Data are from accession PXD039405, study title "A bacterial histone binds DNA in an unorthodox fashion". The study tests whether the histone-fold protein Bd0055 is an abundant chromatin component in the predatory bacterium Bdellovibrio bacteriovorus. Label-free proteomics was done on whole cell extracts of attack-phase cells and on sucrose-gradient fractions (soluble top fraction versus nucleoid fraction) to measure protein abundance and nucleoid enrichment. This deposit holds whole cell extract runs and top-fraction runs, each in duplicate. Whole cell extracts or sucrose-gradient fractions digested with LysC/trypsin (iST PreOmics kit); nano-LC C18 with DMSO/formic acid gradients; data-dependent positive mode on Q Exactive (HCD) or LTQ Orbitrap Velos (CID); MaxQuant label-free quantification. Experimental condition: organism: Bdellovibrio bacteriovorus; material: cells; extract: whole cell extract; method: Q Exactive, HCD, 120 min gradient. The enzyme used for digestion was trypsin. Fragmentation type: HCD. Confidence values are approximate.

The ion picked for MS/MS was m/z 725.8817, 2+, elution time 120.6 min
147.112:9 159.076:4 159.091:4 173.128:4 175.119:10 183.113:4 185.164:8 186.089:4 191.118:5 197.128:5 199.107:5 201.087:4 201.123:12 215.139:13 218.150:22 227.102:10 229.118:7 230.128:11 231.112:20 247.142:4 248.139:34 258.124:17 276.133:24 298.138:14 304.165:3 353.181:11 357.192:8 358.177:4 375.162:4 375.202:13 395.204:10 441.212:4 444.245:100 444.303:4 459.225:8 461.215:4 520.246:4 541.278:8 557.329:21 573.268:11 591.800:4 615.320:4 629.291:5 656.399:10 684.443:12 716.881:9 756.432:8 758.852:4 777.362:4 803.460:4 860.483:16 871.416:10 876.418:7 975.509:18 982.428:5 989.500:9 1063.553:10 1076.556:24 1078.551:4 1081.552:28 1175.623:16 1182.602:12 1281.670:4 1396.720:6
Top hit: QFVTDGFVLPEAK, 0.99
Modifications: none; Chemical formula: C68H103N15O20; Monoisotopic mass: 1449.7504 Da; Precursor error: -1.1 ppm; Bonds covered: 10 of 12; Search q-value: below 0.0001; Neutral mass: 1449.749 Da; Stretches of unproven order: Q1-F2, P10-E11
Ions assigned:
m/z 147.11: y1
m/z 199.11: internal-PE-CO
m/z 201.09: internal-EA
m/z 201.12: y2-NH3
m/z 218.15: y2
m/z 227.10: internal-PE
m/z 247.14: internal-FV
m/z 248.14: a2
m/z 258.12: b2-H2O
m/z 276.13: b2
m/z 298.14: internal-PEA
m/z 304.17: internal-GFV
m/z 357.19: b3-H2O
m/z 358.18: b3-NH3
m/z 375.20: b3
m/z 444.25: y4
m/z 459.23: b4-NH3
m/z 557.33: y5
m/z 573.27: b5-H2O
m/z 656.40: y6
m/z 716.88: precursor-H2O++
m/z 777.36: b7-H2O
m/z 803.46: y7
m/z 860.48: y8
m/z 876.42: b8-H2O
m/z 975.51: y9
m/z 989.50: b9-H2O
m/z 1076.56: y10
m/z 1175.62: y11